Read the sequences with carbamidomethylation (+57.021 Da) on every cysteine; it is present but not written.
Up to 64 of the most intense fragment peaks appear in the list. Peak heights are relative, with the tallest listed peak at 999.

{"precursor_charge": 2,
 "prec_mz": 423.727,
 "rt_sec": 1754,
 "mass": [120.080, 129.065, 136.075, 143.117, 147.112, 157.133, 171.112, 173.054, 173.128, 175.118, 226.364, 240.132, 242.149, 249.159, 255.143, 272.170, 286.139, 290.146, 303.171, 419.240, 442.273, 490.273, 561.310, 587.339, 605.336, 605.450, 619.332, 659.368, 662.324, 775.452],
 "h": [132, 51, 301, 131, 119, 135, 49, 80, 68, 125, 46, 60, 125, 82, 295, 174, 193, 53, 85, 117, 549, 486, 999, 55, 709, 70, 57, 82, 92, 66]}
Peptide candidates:
#1 DGIAAFPR, weak
#2 DGLAAFPR, weak
Fragment ions, assuming the first:
| m/z | ion |
|---|---|
| 175.118 | y1 |
| 272.170 | y2 |
| 419.240 | y3 |
| 490.273 | y4 |
| 561.310 | y5 |
| 173.054 | b2 |
| 286.139 | b3 |
| 255.143 | y2-NH3 |
| 143.117 | internal-GI-CO |
| 171.112 | internal-GI |
| 242.149 | internal-GIA |
| 290.146 | internal-AAF |
| 120.080 | imm F |

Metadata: Proteins were proteolysed with trypsin. Fragmentation was carried out by HCD, with Orbitrap Exploris 480 as the instrument.